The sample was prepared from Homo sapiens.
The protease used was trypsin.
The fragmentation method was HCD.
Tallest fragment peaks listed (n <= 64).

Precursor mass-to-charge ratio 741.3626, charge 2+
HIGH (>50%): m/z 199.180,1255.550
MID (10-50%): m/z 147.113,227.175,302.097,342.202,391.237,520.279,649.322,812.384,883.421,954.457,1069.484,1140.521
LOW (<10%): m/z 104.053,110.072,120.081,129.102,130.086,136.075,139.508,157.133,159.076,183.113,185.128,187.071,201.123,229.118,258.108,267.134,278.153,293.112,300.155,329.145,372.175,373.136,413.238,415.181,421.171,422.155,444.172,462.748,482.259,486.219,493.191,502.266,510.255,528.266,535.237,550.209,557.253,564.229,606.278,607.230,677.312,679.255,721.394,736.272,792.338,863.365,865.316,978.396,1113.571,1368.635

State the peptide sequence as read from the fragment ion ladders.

Precursor m/z 741.3626 at 2+ works out to 1480.711 Da neutral mass.

y series | from C-terminus | start H2O + H+ (19.018):
y1 147.113: +128.095 = K
y2 278.153: +131.040 = M
y3 391.237: +113.084 = L/I
y4 520.279: +129.042 = E
y5 649.322: +129.043 = E
y6 812.384: +163.062 = Y
y7 883.421: +71.037 = A
y8 954.457: +71.036 = A
y9 1069.484: +115.027 = D
y10 1140.521: +71.037 = A
y11 1255.550: +115.029 = D
y12 1368.635: +113.085 = L/I
The last y ion falls 113.08 short of MH+, which corresponds to L/I

b series, N-terminal end first, starting from the mass of a proton (1.007):
b2 227.175: +226.168 = perhaps L/I + L/I
b3 342.202: +115.027 = D
b4 413.238: +71.036 = A
b5 528.266: +115.028 = D

The spectrum matches LLDADAAYEELMK, whose calculated mass is 1480.712 Da. These steps cannot tell L from I.

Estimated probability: 0.99
Ions assigned: 104.053 = M immonium | 129.102 = y1-H2O+ | 130.086 = y1-NH3+ | 136.075 = Y immonium | 147.113 = y1+ | 159.076 = int(DA-CO) | 187.071 = int(DA) | 199.180 = a2+ | 201.123 = int(LD-CO) | 227.175 = b2+ | 229.118 = int(LD) | 258.108 = int(ADA) | 278.153 = y2+ | 293.112 = int(YE) | 300.155 = int(LDA) | 302.097 = int(DAD) | 329.145 = int(ADAA) | 342.202 = b3+ | 372.175 = int(EEL) | 373.136 = int(DADA) | 391.237 = y3+ | 413.238 = b4+ | 415.181 = int(LDAD) | 421.171 = int(DAAY) | 422.155 = int(YEE) | 493.191 = int(AYEE) | 502.266 = y4-H2O+ | 510.255 = b5-H2O+ | 520.279 = y4+ | 528.266 = b5+ | 535.237 = int(YEEL) | 649.322 = y5+ | 812.384 = y6+ | 883.421 = y7+ | 954.457 = y8+ | 1069.484 = y9+ | 1140.521 = y10+ | 1255.550 = y11+ | 1368.635 = y12+